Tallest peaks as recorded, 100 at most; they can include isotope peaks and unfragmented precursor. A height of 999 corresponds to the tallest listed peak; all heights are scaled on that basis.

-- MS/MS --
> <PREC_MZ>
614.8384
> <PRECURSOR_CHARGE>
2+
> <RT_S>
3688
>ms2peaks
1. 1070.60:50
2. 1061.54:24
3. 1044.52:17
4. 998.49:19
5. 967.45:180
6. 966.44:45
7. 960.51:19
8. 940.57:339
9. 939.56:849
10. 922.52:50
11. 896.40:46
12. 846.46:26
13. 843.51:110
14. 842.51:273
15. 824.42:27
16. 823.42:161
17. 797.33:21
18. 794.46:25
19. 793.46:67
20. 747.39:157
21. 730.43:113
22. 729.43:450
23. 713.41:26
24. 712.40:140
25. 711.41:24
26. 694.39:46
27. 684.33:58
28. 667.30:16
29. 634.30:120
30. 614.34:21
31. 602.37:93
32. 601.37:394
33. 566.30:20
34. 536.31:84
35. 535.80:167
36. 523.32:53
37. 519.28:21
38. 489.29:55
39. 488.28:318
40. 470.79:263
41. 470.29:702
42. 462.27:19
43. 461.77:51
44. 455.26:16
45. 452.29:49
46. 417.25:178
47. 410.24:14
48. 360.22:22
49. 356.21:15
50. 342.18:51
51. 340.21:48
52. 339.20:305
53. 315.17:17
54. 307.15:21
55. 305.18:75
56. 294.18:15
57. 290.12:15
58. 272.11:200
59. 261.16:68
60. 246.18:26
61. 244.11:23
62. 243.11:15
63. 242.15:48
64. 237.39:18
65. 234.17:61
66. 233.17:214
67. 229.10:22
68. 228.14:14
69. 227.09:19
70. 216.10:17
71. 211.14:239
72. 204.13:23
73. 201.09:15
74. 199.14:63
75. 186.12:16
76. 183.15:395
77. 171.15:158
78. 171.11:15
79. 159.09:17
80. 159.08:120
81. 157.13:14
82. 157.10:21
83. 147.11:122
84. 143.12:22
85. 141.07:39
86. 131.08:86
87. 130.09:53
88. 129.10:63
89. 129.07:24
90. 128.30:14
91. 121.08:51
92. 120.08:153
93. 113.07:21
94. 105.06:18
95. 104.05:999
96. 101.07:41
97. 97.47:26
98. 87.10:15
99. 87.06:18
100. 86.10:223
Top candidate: GTMPLQIAGNVK (very high, 99%)
Monoisotopic mass: 1227.6645 Da | Error: -1.9 ppm | Cleavages seen: 10 of 11 | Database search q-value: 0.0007 | Neutral mass: 1227.662 Da | Order not fixed by the main ion series: G1-T2
Fragment annotation: 86.10 (immonium L/I) | 87.06 (immonium N) | 87.10 (immonium L/I iso1) | 101.07 (immonium Q) | 104.05 (immonium M) | 105.06 (immonium M iso1) | 129.07 (int(AG)) | 129.10 (y1-H2O) | 130.09 (y1-NH3) | 131.08 (a2) | 141.07 (b2-H2O) | 147.11 (y1) | 159.08 (b2) | 183.15 (int(PL-CO)) | 211.14 (int(PL)) | 229.10 (int(MP)) | 242.15 (int(LQ)) | 243.11 (int(AGN)) | 246.18 (y2) | 272.11 (b3-H2O) | 290.12 (b3) | 339.20 (int(PLQ)) | 340.21 (int(PLQ) iso1) | 342.18 (int(MPL)) | 360.22 (y3) | 417.25 (y4) | 452.29 (int(PLQI)) | 461.77 (y9-NH3++) | 462.27 (y9-NH3++ iso1) | 470.29 (y9++) | 470.79 (y9++ iso1) | 488.28 (y5) | 489.29 (y5 iso1) | 523.32 (int(PLQIA)) | 535.80 (y10++) | 536.31 (y10++ iso1) | 601.37 (y6) | 602.37 (y6 iso1) | 712.40 (y7-NH3) | 713.41 (y7-NH3 iso1) | 729.43 (y7) | 730.43 (y7 iso1) | 842.51 (y8) | 843.51 (y8 iso1) | 939.56 (y9) | 940.57 (y9 iso1) | 1070.60 (y10)

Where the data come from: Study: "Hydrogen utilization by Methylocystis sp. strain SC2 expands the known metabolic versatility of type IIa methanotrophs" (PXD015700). Sample: Methylocystis hydrogenophila. Recorded for this sample: strain: SC2; material: cells. Proteolysis was carried out with trypsin. MS used: Q Exactive.